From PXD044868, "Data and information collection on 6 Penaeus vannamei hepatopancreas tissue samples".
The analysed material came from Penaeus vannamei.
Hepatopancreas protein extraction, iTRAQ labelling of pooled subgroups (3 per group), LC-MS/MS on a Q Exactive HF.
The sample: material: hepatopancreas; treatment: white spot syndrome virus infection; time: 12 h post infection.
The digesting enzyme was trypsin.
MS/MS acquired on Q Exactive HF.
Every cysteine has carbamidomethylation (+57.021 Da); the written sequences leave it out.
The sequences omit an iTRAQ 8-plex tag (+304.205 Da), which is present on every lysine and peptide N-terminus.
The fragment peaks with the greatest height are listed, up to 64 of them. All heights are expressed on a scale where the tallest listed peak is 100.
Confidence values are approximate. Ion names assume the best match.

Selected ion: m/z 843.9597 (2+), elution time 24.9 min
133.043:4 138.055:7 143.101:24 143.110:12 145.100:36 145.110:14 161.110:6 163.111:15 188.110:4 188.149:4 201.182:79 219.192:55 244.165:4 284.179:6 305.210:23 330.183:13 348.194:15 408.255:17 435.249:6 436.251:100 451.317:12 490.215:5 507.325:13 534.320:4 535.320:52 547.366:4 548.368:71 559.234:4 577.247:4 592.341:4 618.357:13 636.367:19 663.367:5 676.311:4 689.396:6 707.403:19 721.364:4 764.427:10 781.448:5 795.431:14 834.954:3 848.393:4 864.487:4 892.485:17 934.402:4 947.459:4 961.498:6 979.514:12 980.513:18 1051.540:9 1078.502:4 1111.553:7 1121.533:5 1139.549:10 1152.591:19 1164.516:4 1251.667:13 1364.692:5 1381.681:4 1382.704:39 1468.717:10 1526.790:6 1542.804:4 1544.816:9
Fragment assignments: {"451.317": "y1 +K", "548.368": "y2 +P", "795.431": "y4 +SC", "980.513": "y6 +GQ", "1051.540": "y7 +A", "1152.591": "y8 +T", "1251.667": "y9 +V", "436.251": "b1 +M", "535.320": "b2 +V", "636.367": "b3 +T", "707.403": "b4 +A", "764.427": "b5 +G", "892.485": "b6 +Q", "979.514": "b7 +S", "1139.549": "b8 +C", "618.357": "b3-H2O", "689.396": "b4-H2O", "961.498": "b7-H2O", "1121.533": "b8-H2O", "408.255": "a1", "507.325": "a2", "864.487": "a6", "1111.553": "a8", "834.954": "prec-H2O^2", "133.043": "immonium C(cam)", "305.210": "cleaved tag"}
Matches:
* MVTAGQSCPK	secure, 99%
Mods: only the fixed ones; Theoretical neutral mass: 1685.9054 Da; Intensity explained: 53%; Backbone bonds with an ion: 9 of 9; Measured neutral mass: 1685.905 Da; Residues the ladder does not order: none